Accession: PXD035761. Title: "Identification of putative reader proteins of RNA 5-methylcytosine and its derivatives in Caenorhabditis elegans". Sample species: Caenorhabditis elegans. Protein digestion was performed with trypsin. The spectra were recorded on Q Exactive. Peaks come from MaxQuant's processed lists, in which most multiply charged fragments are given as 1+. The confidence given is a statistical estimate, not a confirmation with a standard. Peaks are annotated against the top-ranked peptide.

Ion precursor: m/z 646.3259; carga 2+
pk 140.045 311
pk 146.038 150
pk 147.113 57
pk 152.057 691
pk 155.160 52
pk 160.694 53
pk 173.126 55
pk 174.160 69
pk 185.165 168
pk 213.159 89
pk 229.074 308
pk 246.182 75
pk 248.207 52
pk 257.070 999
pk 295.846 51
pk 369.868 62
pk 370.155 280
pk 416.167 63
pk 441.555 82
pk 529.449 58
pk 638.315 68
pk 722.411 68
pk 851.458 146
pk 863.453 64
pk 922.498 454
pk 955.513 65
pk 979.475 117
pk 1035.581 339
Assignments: y1 147.113, y7 851.458, y8 922.498, b3 370.155
Candidate peptides:
* HTMAPEVHLEK | 0.90
Modified residues: none | Elemental formula: C56H90N16O17S | Theoretical neutral mass: 1290.6391 Da | Share of listed intensity explained: 19% | Backbone bonds with an ion: 3 of 10 | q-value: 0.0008 | Organism: Caenorhabditis elegans | Measured neutral mass: 1290.637 Da | Residues whose order the peaks leave open: H1-M3, P5-E10